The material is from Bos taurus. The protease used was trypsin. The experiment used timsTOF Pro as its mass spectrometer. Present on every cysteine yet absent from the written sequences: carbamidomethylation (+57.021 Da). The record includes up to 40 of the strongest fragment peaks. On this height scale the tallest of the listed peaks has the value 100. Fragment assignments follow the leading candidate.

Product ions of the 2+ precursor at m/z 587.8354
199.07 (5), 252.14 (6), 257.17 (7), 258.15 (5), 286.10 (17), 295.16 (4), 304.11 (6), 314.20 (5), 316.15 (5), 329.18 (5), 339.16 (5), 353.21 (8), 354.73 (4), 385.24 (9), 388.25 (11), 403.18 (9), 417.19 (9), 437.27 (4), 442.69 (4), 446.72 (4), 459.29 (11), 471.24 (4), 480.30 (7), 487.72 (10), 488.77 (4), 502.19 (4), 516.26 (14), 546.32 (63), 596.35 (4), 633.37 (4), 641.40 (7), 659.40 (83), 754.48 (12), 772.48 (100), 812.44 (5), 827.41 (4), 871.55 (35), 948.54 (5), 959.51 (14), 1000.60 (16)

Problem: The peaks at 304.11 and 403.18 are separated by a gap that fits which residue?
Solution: A gap of 99.07 fits valine (V), residue mass 99.07.

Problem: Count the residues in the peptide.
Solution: It has 11 residues.

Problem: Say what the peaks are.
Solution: {"y3": 388.25, "y4": 459.29, "y5": 546.32, "y6": 659.40, "y7": 772.48, "y8": 871.55, "y9": 1000.60, "b3": 304.11, "b4": 403.18, "b5": 516.26, "y6-H2O": 641.40, "y7-H2O": 754.48, "b3-H2O": 286.10, "internal LLS": 314.20, "internal SEV": 316.15, "internal LLSA": 385.24}

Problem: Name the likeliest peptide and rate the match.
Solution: SSEVLLSALQK (confident)

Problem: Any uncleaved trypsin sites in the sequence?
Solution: Zero.